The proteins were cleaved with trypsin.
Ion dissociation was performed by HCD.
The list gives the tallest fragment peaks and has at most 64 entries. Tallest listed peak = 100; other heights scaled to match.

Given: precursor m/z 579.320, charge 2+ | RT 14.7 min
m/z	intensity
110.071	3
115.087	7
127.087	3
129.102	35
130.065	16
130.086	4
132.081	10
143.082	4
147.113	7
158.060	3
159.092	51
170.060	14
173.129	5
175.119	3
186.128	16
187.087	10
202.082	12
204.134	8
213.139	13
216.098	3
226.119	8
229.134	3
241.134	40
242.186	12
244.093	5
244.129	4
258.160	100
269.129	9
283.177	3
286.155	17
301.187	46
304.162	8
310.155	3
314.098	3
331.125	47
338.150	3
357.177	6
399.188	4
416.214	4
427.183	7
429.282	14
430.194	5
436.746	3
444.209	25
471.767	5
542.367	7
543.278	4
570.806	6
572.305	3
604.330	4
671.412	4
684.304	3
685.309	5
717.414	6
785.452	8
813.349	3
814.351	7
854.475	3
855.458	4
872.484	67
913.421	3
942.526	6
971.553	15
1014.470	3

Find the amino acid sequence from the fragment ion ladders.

Precursor record: m/z 579.320 | charge 2+ | neutral mass 1156.625 Da.

The y ladder begins at 19.018 (water plus a proton) and is read from the C-terminus:
y1 147.113: +128.095 = K
y2 204.134: +57.021 = G
y3 301.187: +97.053 = P
y4 429.282: +128.095 = K
y5 542.367: +113.085 = L/I
y6 671.412: +129.045 = E
y7 785.452: +114.040 = N
y8 872.484: +87.032 = S
y9 971.553: +99.069 = V
From the final y ion to the whole peptide (MH+): 186.08 = W

Record: peptide WVSNELKPGK, matched; mass 1156.624 Da, calculated. The mass differences alone cannot distinguish L from I.

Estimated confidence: confident
Marked peaks:
147.113 y1
204.134 y2
301.187 y3
429.282 y4
542.367 y5
671.412 y6
785.452 y7
872.484 y8
436.746 y8++
971.553 y9
286.155 b2
129.102 y1-H2O
130.086 y1-NH3
283.177 y3-H2O
854.475 y8-H2O
855.458 y8-NH3
258.160 a2
570.806 p-NH3++
202.082 int(SN)
216.098 int(NE-CO)
242.186 int(LK)
244.093 int(NE)
331.125 int(SNE)
357.177 int(NEL)
430.194 int(VSNE)
444.209 int(SNEL)
159.092 immonium W